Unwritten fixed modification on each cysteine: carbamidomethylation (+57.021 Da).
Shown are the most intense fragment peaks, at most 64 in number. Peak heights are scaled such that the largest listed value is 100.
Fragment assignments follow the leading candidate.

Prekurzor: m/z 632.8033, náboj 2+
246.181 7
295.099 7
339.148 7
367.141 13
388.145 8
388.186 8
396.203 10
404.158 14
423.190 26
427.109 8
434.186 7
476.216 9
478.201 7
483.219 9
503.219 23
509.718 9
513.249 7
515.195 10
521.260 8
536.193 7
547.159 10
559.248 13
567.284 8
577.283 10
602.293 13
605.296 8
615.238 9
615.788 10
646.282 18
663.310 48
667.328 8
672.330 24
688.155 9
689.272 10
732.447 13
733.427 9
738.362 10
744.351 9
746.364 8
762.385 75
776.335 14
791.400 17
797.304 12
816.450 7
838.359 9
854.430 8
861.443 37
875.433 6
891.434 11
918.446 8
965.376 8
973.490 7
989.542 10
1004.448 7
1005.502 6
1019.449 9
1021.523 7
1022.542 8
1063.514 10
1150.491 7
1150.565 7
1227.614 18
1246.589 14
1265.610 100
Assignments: 663.310 is y5+, 762.385 is y6+ +V, 861.443 is y7+ +V, 989.542 is y8+ +K, 404.158 is b3+ +CDK, 503.219 is b4+ +V, 602.293 is b5+ +V, 423.190 is b7++ +QD, 646.282 is y5-NH3+
Peptide: CDKVVQDLCK
How sure: 0.99
Modified residues: only the fixed ones | Error: -2.4 ppm | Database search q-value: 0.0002 | Source protein: Electron transfer flavoprotein subunit alpha, mitochondrial (Etfa, Q99LC5) | Protein positions: 60-69 | Order taken from the database: C1-D2, Q6-D7, L8-K10

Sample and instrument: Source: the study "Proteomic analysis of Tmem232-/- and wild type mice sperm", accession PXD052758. Derived from Mus musculus. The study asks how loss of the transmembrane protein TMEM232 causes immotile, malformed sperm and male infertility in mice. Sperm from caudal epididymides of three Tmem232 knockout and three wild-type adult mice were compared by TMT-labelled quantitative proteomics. The sample: material: sperm from caudal epididymis; time: 8 weeks old; multiplexed genotypes: Tmem232 knockout and wild type. Proteins were digested with trypsin. MS used: timsTOF Pro. The software merged each recognised isotope cluster into one peak at charge 1.